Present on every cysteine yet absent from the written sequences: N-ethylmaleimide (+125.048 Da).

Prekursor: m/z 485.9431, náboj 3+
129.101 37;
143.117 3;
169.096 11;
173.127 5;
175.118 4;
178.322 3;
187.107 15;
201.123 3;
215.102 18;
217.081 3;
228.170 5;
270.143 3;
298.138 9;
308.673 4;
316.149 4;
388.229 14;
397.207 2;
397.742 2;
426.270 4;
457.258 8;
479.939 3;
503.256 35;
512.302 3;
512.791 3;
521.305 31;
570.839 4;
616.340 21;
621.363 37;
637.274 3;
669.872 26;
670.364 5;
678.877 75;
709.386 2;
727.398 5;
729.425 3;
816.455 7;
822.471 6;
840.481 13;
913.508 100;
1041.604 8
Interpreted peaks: 913.508 [y8], 678.877 [y12(2+)], 621.363 [y11(2+)], 503.256 [y4], 521.305 [y9(2+)], 669.872 [y12-18(2+)], 616.340 [y5], 215.102 [b2], 187.107 [a2], 388.229 [y3], 840.481 [b8], 298.138 [b3-18], 457.258 [y8(2+)], 1041.604 [y9], 816.455 [y7], 822.471 [b8-18], 727.398 [b7], 173.127 [TV-28 internal], 670.364 [y12-17(2+)], 228.170 [VK internal], 426.270 [TVKP internal], 308.673 [y5(2+)], 175.118 [y1], 316.149 [b3], 570.839 [y10(2+)], 479.939 [precursor-18(3+)], 729.425 [y6], 512.791 [y9-17(2+)], 217.081 [DT internal], 201.123 [TV internal], 512.302 [y9-18(2+)], 709.386 [b7-18], 397.207 [b4-18]
Assignment: VDTVKPSLLDNVR
Match probability: 99%
Other candidates: none in contention
PTMs: none
Formula: C63H110N18O21
Theoretical neutral mass: 1454.8093 Da
Matched intensity: 89%
Stretches of unproven order: N11-V12

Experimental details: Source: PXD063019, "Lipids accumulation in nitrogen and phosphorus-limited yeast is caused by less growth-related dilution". The study covers Yarrowia lipolytica and Rhodotorula toruloides. Conditions of this sample: strain: IFO0880; material: cells; method: label-free data-dependent acquisition, Orbitrap Fusion Lumos. The proteins were cleaved with trypsin. Ion dissociation was performed by HCD.